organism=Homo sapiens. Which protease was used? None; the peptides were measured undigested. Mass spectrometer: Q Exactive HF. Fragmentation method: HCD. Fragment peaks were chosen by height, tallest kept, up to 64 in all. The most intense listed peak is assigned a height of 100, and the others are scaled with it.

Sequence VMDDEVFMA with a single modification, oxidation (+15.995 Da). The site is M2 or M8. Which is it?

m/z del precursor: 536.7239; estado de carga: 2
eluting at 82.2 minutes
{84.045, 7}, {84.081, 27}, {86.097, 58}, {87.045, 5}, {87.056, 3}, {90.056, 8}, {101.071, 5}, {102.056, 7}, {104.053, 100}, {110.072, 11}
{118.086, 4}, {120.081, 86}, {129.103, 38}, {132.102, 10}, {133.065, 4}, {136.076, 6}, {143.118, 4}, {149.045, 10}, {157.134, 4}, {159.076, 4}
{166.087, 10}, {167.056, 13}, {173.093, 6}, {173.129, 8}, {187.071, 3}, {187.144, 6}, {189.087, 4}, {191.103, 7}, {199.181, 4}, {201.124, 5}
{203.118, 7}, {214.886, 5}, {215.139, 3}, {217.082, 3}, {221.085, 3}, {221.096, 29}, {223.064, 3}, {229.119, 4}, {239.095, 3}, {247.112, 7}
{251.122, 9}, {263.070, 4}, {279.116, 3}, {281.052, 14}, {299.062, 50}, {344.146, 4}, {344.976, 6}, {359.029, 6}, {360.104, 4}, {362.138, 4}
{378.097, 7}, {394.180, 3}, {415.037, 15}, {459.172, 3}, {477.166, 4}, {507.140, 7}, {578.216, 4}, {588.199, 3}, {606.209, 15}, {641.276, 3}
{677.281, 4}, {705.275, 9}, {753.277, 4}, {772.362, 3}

The evidence from y2 at 221.096, b5 at 606.209 and b6 at 705.275 fits M2 and not M8. The modification is located at M2, i.e. VM[Oxidation]DDEVFMA.

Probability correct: 99%
Fragment annotation: 104.053 (imm M), 120.081 (imm F), 221.096 (y2), 606.209 (b5), 705.275 (b6), 90.056 (y1), 84.045 (imm E-H2O), 102.056 (imm E), 507.140 (int. M[Oxidation]DDE), 247.112 (b2), 378.097 (int. M[Oxidation]DD), 344.146 (int. DEV), 362.138 (b3), 360.104 (int. DDE), 477.166 (b4), 578.216 (a5), 677.281 (a6), 641.276 (b6-CH4SO), 588.199 (b5-H2O), 459.172 (int. DDEV)